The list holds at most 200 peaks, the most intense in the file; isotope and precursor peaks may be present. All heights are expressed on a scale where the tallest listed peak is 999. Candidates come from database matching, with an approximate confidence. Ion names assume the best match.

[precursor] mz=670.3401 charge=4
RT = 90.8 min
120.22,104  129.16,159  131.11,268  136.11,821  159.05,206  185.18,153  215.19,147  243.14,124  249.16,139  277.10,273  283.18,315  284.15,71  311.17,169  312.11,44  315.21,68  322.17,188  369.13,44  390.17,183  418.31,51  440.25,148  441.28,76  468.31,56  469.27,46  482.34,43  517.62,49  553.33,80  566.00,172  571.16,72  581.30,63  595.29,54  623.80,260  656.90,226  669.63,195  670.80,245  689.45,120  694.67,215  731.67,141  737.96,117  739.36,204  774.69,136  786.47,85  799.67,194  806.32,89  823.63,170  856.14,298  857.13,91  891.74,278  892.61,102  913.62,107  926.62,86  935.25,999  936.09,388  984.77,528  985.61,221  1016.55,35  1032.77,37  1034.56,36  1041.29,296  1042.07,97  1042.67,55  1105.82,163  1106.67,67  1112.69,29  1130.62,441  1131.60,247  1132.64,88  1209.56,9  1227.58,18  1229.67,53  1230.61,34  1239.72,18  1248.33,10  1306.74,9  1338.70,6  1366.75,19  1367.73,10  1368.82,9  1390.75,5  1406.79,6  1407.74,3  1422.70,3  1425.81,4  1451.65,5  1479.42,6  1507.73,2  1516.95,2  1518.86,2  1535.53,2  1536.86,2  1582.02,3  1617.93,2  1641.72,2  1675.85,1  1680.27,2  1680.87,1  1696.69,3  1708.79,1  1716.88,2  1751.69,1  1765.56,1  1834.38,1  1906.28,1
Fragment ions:
418.31  y4
806.32  y7
517.62  y9^2
1130.62  y10
566.00  y10^2
1229.67  y11
1366.75  y12
799.67  y14^2
856.14  y15^2
571.16  y15^3
891.74  y16^2
935.25  y17^2
623.80  y17^3
984.77  y18^2
1041.29  y19^2
694.67  y19^3
1105.82  y20^2
786.47  y21^3
159.05  b2
322.17  b3
774.69  b14^2
823.63  b15^2
129.16  y1-H2O
1016.55  y9-NH3
1112.69  y10-H2O
131.11  a2
656.90  b12^2 or y18^3
739.36  y13-NH3^2 or y13-H2O^2
120.22  imm F
136.11  imm Y
1131.60  y10 isotope
1230.61  y11 isotope
1367.73  y12 isotope
Possible identities:
1. SAYFELVSALCQHVPQVMKEEAAK [99%]
Mods: none
Chemical formula: C119H188N30O36S2
Theoretical neutral mass: 2677.3244 Da
Precursor error: +2.6 ppm
Backbone bonds with an ion: 15 of 23
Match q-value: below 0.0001
Source protein: E3 ubiquitin-protein ligase listerin (Ltn1, Q6A009)
Residues: 273-296
Organism: Mus musculus

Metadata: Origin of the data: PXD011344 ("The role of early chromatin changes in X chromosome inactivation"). Sample from Mus musculus. Sample conditions: strain: TX1072 female embryonic stem cell line or derived clone; material: embryonic stem cell nuclear extract; extract: anti-FLAG immunoprecipitation, on-bead digest. The protein sample was treated with trypsin for digestion. Instrument and fragmentation method: Orbitrap Fusion, HCD. Fragment masses are of low resolution, good to about 0.5 m/z.